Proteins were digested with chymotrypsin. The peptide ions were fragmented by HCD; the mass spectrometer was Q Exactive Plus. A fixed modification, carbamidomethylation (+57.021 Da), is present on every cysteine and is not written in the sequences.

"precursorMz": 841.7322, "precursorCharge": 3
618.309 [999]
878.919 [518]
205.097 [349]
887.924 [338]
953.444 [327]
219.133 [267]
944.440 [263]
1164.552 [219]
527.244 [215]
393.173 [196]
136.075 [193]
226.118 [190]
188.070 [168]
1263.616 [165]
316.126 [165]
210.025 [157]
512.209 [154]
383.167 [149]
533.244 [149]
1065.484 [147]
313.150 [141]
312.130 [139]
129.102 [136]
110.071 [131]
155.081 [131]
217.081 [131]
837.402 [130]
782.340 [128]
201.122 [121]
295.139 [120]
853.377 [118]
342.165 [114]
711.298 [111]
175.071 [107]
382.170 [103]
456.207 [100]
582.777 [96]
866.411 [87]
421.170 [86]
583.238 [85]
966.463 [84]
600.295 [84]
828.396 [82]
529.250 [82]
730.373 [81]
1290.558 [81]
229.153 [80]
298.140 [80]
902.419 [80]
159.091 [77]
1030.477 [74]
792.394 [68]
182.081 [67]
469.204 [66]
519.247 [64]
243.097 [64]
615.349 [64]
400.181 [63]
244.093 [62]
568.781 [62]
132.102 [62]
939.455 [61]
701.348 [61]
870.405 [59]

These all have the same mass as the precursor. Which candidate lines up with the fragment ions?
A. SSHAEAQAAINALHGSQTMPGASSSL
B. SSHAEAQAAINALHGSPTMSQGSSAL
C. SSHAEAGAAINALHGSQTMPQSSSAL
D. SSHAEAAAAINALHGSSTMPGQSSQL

Option: A; peptide: SSHAEAQAAINALHGSQTMPGASSSL. b and y ions with a match: 17 for A, 12 for B, 10 for C and 7 for D.

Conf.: 99%
Fragment annotation: 618.309 is y7, 878.919 is b18-H2O++, 887.924 is b18++, 953.444 is b19++, 219.133 is y2, 944.440 is b19-H2O++, 226.118 is int(PGA), 512.209 is b5, 383.167 is b4, 1065.484 is y11, 313.150 is int(PGAS), 312.130 is b3, 110.071 is immonium H, 155.081 is int(PG), 837.402 is b17++, 782.340 is b8, 201.122 is y2-H2O, 853.377 is b9, 711.298 is b7, 175.071 is b2, 966.463 is b10, 600.295 is y7-H2O, 828.396 is b17-H2O++, 1030.477 is b21++, 400.181 is int(AEAQ), 132.102 is y1, 701.348 is b14++